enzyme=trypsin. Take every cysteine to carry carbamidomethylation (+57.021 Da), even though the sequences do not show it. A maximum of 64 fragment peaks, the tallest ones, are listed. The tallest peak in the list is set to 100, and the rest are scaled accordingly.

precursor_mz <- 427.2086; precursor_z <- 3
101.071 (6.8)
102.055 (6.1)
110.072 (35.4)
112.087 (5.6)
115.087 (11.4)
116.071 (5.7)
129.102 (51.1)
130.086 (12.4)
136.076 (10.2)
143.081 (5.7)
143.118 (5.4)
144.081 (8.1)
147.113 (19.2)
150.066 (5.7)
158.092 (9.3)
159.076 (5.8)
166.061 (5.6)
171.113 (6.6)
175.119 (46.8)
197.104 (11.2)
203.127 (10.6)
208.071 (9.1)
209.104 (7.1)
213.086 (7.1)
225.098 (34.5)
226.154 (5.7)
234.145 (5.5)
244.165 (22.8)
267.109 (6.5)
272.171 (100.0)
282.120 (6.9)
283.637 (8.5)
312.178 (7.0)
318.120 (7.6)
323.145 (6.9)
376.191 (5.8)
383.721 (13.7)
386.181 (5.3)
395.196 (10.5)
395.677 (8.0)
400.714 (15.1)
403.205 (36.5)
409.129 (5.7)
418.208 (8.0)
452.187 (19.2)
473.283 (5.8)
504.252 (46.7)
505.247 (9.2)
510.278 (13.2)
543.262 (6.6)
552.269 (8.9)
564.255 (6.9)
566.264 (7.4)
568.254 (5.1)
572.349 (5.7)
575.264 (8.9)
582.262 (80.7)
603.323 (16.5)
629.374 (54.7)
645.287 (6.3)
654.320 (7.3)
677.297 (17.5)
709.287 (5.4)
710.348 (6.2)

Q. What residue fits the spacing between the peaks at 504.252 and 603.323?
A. A gap of 99.071 fits valine (V), residue mass 99.068.

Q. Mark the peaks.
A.
101.071	imm Q
102.055	imm E
110.072	imm H
112.087	imm R-NH3
158.092	a2
175.119	y1
323.145	b3
386.181	y4-NH3
403.205	y4
452.187	b4
504.252	y5
603.323	y6
677.297	b6

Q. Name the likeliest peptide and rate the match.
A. NAHEPQVTGGNR (0.99)

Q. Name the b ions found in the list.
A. b3, b4 and b6.

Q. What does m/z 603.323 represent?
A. Assignment for m/z 603.323: y6, i.e. the last 6 residues (VTGGNR), charge 1+.

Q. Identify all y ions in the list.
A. y1, y4, y5 and y6.